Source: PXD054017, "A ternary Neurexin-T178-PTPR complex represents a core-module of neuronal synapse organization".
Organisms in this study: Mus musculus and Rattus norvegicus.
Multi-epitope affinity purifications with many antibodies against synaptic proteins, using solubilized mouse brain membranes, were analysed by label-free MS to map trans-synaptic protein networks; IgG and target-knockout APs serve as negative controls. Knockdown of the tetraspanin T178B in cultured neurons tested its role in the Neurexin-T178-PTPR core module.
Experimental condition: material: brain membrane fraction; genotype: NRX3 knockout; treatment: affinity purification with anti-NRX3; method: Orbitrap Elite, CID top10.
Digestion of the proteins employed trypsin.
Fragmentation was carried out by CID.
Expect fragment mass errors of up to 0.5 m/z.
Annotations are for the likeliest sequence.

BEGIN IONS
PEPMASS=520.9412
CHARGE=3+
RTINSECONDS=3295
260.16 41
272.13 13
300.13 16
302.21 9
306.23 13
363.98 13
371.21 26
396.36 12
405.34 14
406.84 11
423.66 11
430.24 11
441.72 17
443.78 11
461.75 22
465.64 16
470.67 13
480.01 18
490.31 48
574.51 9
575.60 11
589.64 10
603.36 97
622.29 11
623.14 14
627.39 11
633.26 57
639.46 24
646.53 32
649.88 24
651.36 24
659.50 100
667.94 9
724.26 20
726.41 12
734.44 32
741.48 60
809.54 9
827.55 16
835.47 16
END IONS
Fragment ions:
y2+: 260.16
y4+: 490.31
y5+: 603.36
y5++: 302.21
y6+: 734.44
y7+: 835.47
y8++: 461.75
y11++: 667.94
b5+: 639.46
b6+: 726.41
b6++: 363.98
b7+: 827.55
b8++: 480.01
b11++: 651.36
b7-H2O++: 405.34
Candidates:
1. LIHQFSTMIDDIK - 99%
Backbone bonds with an ion: 7 of 12; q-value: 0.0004; Measured neutral mass: 1559.802 Da; Order not fixed by the main ion series: H3-F5, I12-K13